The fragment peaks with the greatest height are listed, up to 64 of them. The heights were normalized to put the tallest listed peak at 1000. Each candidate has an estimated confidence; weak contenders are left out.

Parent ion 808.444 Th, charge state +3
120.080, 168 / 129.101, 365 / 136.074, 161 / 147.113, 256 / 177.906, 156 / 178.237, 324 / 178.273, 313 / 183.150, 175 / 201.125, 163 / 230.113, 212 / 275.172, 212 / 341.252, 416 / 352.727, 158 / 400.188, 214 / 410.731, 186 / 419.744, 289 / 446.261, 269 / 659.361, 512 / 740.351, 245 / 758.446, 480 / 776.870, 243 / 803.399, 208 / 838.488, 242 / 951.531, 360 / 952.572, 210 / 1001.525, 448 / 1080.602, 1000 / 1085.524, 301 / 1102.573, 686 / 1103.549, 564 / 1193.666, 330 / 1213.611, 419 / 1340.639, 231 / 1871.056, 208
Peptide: KIVPNANTLELQTNEVNVDAIK
How sure: 90%
Modified residues: none; Matched intensity: 57%; Observed mass: 2422.310 Da; Stretches of unproven order: K1-V3, P4-T8, L9-E10, N14-E15, N17-V18, D19-I21
Labelled peaks: {"147.113": "y1", "446.261": "y4", "659.361": "y6", "758.446": "y7", "1001.525": "y9", "1102.573": "y10", "341.252": "b3", "838.488": "b8", "419.744": "b8++", "1080.602": "b10", "1193.666": "b11", "129.101": "y1-H2O", "1213.611": "y11-NH3", "410.731": "b8-H2O++", "230.113": "int. QT"}

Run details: Sample conditions: organism: Saccharomyces cerevisiae. The protease used was trypsin. Tandem mass spectra were obtained by HCD.